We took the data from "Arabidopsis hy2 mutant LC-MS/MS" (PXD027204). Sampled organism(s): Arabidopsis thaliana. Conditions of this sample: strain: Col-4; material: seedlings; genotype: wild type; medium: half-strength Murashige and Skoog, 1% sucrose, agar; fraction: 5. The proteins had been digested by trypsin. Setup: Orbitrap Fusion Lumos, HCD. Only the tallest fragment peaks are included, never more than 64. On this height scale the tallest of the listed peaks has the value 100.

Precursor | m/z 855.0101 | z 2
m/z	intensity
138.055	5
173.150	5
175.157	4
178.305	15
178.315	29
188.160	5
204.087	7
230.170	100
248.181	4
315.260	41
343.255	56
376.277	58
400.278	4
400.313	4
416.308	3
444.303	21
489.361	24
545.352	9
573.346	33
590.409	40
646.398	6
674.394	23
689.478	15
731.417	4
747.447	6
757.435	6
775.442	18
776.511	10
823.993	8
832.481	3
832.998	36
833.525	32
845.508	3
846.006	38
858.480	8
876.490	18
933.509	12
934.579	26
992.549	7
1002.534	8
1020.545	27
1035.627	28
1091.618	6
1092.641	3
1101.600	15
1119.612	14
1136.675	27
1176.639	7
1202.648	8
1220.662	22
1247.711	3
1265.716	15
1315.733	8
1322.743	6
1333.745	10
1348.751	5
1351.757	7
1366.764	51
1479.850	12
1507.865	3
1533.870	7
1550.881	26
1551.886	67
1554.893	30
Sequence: (tmt)-ITETTTGSVTLK(tmt)
Posterior probability: 99%
PTMs: a TMT 6/10/11-plex tag on the N-terminus and a TMT 6/10/11-plex tag on K12
Calculated mass: 1708.0024 Da
Mass error: +1.9 ppm
Intensity explained: 74%
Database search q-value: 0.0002
Observed mass: 1708.006 Da
Residues whose order the peaks leave open: none
Explained peaks: 230.170 whole tag | 315.260 a1 | 343.255 b1 | 376.277 y1 | 416.308 a2 | 444.303 b2 | 489.361 y2 | 545.352 a3 | 573.346 b3 | 590.409 y3 | 646.398 a4 | 674.394 b4 | 689.478 y4 | 747.447 a5 | 757.435 b5-H2O | 775.442 b5 | 776.511 y5 | 833.525 y6 | 846.006 prec-H2O²⁺ | 858.480 b6-H2O | 876.490 b6 | 933.509 b7 | 934.579 y7 | 992.549 a8 | 1002.534 b8-H2O | 1020.545 b8 | 1035.627 y8 | 1091.618 a9 | 1101.600 b9-H2O | 1119.612 b9 | 1136.675 y9 | 1202.648 b10-H2O | 1220.662 b10 | 1247.711 y10-H2O | 1265.716 y10 | 1315.733 b11-H2O | 1333.745 b11 | 1348.751 y11-H2O | 1366.764 y11